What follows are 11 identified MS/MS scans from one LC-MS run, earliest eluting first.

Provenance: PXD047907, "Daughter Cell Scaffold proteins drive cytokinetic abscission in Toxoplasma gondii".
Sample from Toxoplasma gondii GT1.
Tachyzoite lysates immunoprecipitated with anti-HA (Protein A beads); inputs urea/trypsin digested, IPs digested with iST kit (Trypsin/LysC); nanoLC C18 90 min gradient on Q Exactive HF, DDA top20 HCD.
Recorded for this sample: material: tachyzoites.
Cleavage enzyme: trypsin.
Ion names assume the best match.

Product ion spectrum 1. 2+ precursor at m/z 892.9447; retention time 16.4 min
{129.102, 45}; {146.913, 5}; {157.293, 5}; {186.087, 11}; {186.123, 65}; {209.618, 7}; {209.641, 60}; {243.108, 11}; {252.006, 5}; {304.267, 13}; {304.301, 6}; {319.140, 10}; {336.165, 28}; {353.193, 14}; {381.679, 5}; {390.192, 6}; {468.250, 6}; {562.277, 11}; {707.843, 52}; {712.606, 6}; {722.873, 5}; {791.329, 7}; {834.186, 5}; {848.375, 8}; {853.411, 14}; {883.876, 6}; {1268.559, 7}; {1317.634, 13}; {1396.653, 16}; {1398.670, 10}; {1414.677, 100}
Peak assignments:
- y(1)-H2O, 129.102
- b(2), 186.087
- int(GK), 186.123
- b(3), 243.108
- b(4)-H2O, 353.193
- y(3), 390.192
- b(5), 468.250
- y(5), 562.277
- y(14) 2+, 707.843
- y(8), 848.375
- y(13), 1317.634
- y(14)-H2O, 1396.653
- y(14), 1414.677
Potential peptides:
  GQGKPPTGTLGNDTANEK [fairly confident, 90%]

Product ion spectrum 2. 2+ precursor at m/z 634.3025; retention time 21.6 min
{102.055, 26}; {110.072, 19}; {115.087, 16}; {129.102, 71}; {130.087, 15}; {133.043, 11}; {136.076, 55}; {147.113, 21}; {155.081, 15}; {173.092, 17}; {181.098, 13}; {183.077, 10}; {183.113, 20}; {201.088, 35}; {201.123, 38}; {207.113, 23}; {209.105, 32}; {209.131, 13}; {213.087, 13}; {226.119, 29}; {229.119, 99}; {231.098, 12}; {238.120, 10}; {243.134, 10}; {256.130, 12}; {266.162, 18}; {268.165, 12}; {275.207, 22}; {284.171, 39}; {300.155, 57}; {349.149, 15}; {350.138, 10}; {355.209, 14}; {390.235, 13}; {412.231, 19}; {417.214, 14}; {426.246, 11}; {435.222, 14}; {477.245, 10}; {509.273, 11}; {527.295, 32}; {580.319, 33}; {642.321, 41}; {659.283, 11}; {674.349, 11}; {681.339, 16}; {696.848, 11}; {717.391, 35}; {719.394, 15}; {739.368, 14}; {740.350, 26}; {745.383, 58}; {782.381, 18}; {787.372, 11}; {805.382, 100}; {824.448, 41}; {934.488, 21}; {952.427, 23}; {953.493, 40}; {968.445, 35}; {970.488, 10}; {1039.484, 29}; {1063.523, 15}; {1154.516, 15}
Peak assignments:
- imm(H), 110.072
- y(1)-H2O, 129.102
- y(1)-NH3, 130.087
- imm(Y), 136.076
- y(1), 147.113
- int(TA-H2O), 155.081
- int(TA), 173.092
- a(2), 201.123
- int(AH), 209.105
- b(2), 229.119
- y(2)-H2O, 266.162
- y(2), 284.171
- b(3), 300.155
- y(3), 355.209
- y(4), 426.246
- y(5), 527.295
- y(6), 642.321
- y(7)-H2O, 787.372
- y(7), 805.382
- y(8), 968.445
- y(9), 1039.484
- y(10), 1154.516
Potential peptides:
  LDAYYDTAAHK [confident, 99%]

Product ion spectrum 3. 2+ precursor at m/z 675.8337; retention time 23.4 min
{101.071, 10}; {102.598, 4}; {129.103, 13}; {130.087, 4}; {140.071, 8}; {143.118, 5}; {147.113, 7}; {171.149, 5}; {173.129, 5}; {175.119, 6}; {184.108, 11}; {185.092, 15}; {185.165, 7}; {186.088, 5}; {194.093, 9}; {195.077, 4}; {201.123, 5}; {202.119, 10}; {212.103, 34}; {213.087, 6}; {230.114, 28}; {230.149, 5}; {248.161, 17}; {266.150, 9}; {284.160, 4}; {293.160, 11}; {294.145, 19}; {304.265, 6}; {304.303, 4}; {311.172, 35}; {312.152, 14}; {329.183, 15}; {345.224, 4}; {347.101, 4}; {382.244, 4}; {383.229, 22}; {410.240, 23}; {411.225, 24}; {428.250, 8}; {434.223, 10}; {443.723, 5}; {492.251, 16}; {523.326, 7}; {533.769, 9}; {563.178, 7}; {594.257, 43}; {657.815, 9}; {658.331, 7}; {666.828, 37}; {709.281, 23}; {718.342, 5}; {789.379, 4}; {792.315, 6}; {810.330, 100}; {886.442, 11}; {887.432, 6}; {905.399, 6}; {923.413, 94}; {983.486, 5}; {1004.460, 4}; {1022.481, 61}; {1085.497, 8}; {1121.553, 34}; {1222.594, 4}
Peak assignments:
- a(1), 101.071
- y(1)-H2O, 129.103
- y(1)-NH3, 130.087
- y(1), 147.113
- int(TV-CO), 173.129
- int(TV), 201.123
- a(2), 202.119
- b(2)-H2O, 212.103
- b(2)-NH3, 213.087
- b(2), 230.114
- y(2)-H2O, 230.149
- y(2), 248.161
- b(3)-H2O, 311.172
- b(3)-NH3, 312.152
- b(3), 329.183
- int(C(cam)GE), 347.101
- b(4)-H2O, 410.240
- b(4)-NH3, 411.225
- b(4), 428.250
- y(4), 434.223
- b(5)-H2O, 523.326
- y(5), 594.257
- precursor-H2O 2+, 666.828
- y(6), 709.281
- y(7)-H2O, 792.315
- y(7), 810.330
- y(8)-H2O, 905.399
- y(8), 923.413
- y(9)-H2O, 1004.460
- y(9), 1022.481
- b(10)-H2O, 1085.497
- y(10), 1121.553
- y(11), 1222.594
Potential peptides:
  QTVVITDC(cam)GETK [confident, 99%]

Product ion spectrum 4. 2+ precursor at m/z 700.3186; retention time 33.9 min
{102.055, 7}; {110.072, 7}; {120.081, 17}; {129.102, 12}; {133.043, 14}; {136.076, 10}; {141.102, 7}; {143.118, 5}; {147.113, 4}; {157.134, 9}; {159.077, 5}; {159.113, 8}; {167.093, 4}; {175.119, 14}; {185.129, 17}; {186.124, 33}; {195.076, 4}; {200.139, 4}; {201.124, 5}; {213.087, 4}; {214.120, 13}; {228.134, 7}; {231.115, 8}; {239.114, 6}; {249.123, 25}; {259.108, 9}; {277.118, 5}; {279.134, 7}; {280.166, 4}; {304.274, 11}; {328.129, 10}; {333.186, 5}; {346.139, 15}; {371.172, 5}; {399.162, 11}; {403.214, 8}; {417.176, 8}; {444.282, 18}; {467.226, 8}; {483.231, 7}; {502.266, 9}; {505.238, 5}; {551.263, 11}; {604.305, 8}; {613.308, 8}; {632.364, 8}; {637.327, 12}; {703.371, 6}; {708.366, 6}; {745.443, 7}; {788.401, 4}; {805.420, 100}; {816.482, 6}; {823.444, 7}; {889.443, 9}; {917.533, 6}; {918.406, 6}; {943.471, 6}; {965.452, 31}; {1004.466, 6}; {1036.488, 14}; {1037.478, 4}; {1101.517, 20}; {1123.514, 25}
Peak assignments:
- a(1), 102.055
- imm(F), 120.081
- imm(C(cam)), 133.043
- imm(Y), 136.076
- int(SA), 159.077
- y(1), 175.119
- a(2), 249.123
- b(2)-H2O, 259.108
- b(2), 277.118
- b(3)-H2O, 346.139
- y(7) 2+, 403.214
- b(4)-H2O, 417.176
- y(3), 467.226
- y(8) 2+, 483.231
- int(PAGLY), 502.266
- y(5), 637.327
- y(6), 708.366
- y(7)-NH3, 788.401
- y(7), 805.420
- y(8), 965.452
- y(9), 1036.488
- y(10), 1123.514
Potential peptides:
  EFSAC(cam)PAGLYER [confident, 99%]

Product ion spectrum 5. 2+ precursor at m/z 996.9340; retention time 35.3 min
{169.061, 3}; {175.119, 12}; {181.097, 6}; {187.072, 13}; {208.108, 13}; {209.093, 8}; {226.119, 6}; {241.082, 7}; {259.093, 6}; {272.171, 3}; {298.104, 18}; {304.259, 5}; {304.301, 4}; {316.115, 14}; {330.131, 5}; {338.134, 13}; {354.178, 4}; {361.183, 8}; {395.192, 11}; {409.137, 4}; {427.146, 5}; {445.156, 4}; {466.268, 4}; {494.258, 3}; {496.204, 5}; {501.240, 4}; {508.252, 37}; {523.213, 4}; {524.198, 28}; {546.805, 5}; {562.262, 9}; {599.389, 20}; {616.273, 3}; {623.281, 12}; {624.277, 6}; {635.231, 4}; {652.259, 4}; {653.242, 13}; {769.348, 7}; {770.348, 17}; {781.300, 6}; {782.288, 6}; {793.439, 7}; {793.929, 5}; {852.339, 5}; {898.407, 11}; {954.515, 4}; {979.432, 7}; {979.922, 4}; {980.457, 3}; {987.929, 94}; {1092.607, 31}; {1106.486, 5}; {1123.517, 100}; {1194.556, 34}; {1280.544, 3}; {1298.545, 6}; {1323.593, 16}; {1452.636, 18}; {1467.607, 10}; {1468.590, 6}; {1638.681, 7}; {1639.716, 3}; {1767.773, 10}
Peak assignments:
- int(EG-H2O), 169.061
- y(1), 175.119
- int(EG), 187.072
- b(2)-H2O, 208.108
- b(2)-NH3, 209.093
- b(2), 226.119
- int(EE-H2O), 241.082
- int(EE), 259.093
- int(EGE-H2O), 298.104
- int(EGE), 316.115
- int(EEA), 330.131
- b(3)-NH3, 338.134
- int(PQQ), 354.178
- y(3), 361.183
- int(EGEE), 445.156
- y(4), 508.252
- b(5)-H2O, 523.213
- b(5)-NH3, 524.198
- y(9) 2+, 562.262
- int(PQQFD), 616.273
- y(5), 623.281
- b(6)-H2O, 652.259
- b(6)-NH3, 653.242
- y(6), 770.348
- b(7)-H2O, 781.300
- b(7)-NH3, 782.288
- b(8)-H2O, 852.339
- y(7), 898.407
- precursor-H2O 2+, 987.929
- y(9)-NH3, 1106.486
- y(9), 1123.517
- y(10), 1194.556
- y(11), 1323.593
- y(12), 1452.636
- b(13)-H2O, 1467.607
- b(13)-NH3, 1468.590
Potential peptides:
  QPEGEEEAPQQFDFGER [confident, 99%]

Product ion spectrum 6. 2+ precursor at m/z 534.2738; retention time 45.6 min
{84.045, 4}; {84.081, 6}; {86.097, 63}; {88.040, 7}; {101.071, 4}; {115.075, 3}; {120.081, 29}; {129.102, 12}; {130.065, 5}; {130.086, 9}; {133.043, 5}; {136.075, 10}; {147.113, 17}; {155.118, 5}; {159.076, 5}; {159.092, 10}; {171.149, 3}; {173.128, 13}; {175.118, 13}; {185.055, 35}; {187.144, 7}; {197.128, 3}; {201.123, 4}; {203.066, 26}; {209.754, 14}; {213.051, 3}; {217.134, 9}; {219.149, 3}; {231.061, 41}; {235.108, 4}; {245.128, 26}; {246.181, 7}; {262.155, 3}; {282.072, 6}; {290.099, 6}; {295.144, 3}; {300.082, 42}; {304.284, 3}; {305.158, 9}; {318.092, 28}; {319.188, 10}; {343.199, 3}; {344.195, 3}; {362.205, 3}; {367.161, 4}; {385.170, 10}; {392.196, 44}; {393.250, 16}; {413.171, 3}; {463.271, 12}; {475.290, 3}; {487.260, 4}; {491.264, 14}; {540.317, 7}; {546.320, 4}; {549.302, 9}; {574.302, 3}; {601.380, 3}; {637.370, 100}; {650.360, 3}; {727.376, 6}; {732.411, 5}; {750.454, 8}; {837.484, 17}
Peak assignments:
- imm(K-NH3), 84.081
- imm(L/I), 86.097
- a(1), 88.040
- imm(F), 120.081
- y(1)-H2O, 129.102
- y(1)-NH3, 130.086
- y(1), 147.113
- int(SL-CO), 173.128
- int(SL), 201.123
- a(2), 203.066
- b(2)-H2O, 213.051
- int(PF-CO), 217.134
- b(2), 231.061
- int(PF), 245.128
- y(2), 246.181
- a(3), 290.099
- int(FF), 295.144
- b(3)-H2O, 300.082
- b(3), 318.092
- y(5) 2+, 319.188
- int(PFF), 392.196
- y(3), 393.250
- int(PFFV), 491.264
- y(4), 540.317
- y(5), 637.370
- y(6), 750.454
- y(7), 837.484
Potential peptides:
  DDSLPFFVK [confident, 99%]

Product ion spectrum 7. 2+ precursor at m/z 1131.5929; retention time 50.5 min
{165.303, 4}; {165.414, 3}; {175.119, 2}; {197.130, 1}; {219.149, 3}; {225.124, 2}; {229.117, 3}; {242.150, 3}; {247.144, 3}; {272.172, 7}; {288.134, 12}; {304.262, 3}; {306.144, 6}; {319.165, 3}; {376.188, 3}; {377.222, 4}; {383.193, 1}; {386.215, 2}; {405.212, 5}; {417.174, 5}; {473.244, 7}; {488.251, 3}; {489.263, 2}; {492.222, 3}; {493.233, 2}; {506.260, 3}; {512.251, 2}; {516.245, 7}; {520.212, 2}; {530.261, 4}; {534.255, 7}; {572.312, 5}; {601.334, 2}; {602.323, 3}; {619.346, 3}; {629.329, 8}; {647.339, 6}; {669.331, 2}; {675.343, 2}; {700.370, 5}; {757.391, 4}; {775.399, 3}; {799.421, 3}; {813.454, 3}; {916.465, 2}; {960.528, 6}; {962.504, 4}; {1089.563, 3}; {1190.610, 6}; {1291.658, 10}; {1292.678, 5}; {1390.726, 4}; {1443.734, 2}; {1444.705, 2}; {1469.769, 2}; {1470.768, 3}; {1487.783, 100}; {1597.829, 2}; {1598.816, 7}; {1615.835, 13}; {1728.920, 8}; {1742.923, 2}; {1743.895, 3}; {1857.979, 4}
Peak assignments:
- y(1), 175.119
- int(PV), 197.130
- int(FV-CO), 219.149
- int(VE), 229.117
- int(LQ), 242.150
- int(FV), 247.144
- y(2), 272.172
- b(3)-H2O, 288.134
- b(3), 306.144
- int(FVE), 376.188
- y(3), 386.215
- b(4), 405.212
- y(4), 473.244
- a(5), 506.260
- b(5)-H2O, 516.245
- b(5), 534.255
- y(5), 572.312
- a(6), 619.346
- b(6)-H2O, 629.329
- b(6), 647.339
- y(6), 700.370
- b(7)-H2O, 757.391
- b(7), 775.399
- y(14)-H2O 2+, 799.421
- y(7), 813.454
- y(8), 960.528
- y(9), 1089.563
- y(10), 1190.610
- y(11), 1291.658
- y(12), 1390.726
- y(13)-H2O, 1469.769
- y(13)-NH3, 1470.768
- y(13), 1487.783
- y(14)-H2O, 1597.829
- y(14)-NH3, 1598.816
- y(14), 1615.835
- y(15), 1728.920
- y(16), 1857.979
Potential peptides:
  GTFVELQPVTTEFLQVSNPR [confident, 99%]

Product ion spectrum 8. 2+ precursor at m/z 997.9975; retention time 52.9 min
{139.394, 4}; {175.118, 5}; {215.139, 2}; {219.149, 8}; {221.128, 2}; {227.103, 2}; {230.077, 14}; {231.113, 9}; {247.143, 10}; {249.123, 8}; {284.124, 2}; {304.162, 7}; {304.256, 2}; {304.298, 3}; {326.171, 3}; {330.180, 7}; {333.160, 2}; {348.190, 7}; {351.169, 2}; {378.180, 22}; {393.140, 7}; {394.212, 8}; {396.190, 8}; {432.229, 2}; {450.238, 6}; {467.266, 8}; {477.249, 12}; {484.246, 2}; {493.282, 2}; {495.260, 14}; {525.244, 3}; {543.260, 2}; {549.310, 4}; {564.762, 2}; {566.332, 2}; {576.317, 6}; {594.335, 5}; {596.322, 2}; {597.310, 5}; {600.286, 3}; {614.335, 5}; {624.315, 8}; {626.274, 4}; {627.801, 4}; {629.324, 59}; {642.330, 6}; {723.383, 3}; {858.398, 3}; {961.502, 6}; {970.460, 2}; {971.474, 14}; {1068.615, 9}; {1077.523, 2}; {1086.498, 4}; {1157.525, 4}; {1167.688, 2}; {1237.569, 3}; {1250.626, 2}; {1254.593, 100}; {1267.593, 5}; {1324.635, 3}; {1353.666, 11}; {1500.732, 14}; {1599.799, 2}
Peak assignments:
- y(1), 175.118
- int(FV-CO), 219.149
- a(2), 221.128
- int(ND), 230.077
- b(2)-H2O, 231.113
- int(FV), 247.143
- b(2), 249.123
- int(PAD), 284.124
- y(2), 304.162
- int(PVE), 326.171
- int(TFV-H2O), 330.180
- int(TFV), 348.190
- b(3)-H2O, 378.180
- int(FVF), 394.212
- b(3), 396.190
- a(4), 467.266
- b(4)-H2O, 477.249
- int(FVFV), 493.282
- b(4), 495.260
- a(5), 614.335
- b(5)-H2O, 624.315
- int(PADIND), 626.274
- y(11) 2+, 627.801
- y(5), 629.324
- b(5), 642.330
- b(6)-H2O, 723.383
- y(7), 858.398
- y(8), 971.474
- y(9), 1086.498
- y(10), 1157.525
- y(11)-NH3, 1237.569
- y(11), 1254.593
- y(12), 1353.666
- y(13), 1500.732
- y(14), 1599.799
Potential peptides:
  FTFVFVPADINDPVEER [confident, 99%]

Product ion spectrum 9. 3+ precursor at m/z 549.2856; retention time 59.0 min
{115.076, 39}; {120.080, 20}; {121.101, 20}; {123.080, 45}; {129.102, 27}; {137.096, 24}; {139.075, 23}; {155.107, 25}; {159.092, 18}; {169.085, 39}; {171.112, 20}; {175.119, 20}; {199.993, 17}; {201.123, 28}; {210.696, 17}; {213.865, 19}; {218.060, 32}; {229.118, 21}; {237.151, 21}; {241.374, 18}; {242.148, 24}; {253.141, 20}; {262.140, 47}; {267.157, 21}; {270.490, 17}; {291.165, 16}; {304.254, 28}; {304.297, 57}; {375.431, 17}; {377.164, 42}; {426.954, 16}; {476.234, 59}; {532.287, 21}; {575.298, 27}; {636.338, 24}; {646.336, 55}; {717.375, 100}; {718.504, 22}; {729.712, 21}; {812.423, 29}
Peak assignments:
- y(1)-H2O, 129.102
- b(2), 218.060
- int(AVA), 242.148
- y(2), 262.140
- y(3), 377.164
- y(4), 476.234
- y(5), 575.298
- y(6), 646.336
- y(7), 717.375
Potential peptides:
  GC(cam)LSLLDAVAAVVDDK [fairly confident, 90%]

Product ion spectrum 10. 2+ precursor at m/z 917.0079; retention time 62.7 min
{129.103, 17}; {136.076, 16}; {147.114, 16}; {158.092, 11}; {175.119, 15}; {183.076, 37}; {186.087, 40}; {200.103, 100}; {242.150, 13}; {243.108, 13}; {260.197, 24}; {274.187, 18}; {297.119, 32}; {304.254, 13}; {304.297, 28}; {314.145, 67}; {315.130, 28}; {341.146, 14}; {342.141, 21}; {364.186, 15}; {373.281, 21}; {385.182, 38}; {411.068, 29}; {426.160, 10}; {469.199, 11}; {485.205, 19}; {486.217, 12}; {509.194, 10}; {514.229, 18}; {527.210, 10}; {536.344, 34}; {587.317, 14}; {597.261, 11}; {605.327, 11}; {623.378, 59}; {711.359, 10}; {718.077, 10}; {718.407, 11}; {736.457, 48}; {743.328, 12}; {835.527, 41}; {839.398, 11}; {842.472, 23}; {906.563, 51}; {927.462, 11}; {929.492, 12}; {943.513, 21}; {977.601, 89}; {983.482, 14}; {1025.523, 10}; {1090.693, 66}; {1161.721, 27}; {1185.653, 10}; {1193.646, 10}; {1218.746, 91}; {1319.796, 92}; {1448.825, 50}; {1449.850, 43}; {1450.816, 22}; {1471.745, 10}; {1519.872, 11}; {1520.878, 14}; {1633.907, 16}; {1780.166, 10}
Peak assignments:
- y(1)-H2O, 129.103
- imm(Y), 136.076
- y(1), 147.114
- int(NA-CO), 158.092
- b(2)-NH3, 183.076
- int(NA), 186.087
- b(2), 200.103
- int(GAL), 242.150
- int(QN), 243.108
- y(2), 260.197
- b(3)-NH3, 297.119
- b(3), 314.145
- int(NAE), 315.130
- int(LSY), 364.186
- y(3), 373.281
- b(4), 385.182
- b(5), 514.229
- y(4), 536.344
- b(6)-H2O, 597.261
- y(5), 623.378
- y(6), 736.457
- b(8), 743.328
- y(7), 835.527
- b(9)-NH3, 839.398
- y(8), 906.563
- b(10), 927.462
- y(9), 977.601
- y(10), 1090.693
- y(11), 1161.721
- y(12), 1218.746
- y(13), 1319.796
- y(14), 1448.825
- y(15), 1519.872
- y(15) isotope, 1520.878
- y(16), 1633.907
Potential peptides:
  AQNAETGALAAVLSYILK [confident, 99%]

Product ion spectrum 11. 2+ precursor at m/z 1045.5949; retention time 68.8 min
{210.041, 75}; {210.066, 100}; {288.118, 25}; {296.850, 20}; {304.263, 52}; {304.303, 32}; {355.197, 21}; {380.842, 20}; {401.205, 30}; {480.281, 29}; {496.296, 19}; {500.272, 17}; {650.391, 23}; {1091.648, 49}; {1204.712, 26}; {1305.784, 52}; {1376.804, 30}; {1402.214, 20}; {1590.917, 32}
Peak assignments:
- b(3), 288.118
- b(4), 401.205
- y(4), 480.281
- b(5), 500.272
- y(6), 650.391
- y(11), 1091.648
- y(12), 1204.712
- y(13), 1305.784
- y(14), 1376.804
- y(16), 1590.917
Potential peptides:
  ADTIVDVATLTGAVIVALGYK [fairly confident, 90%]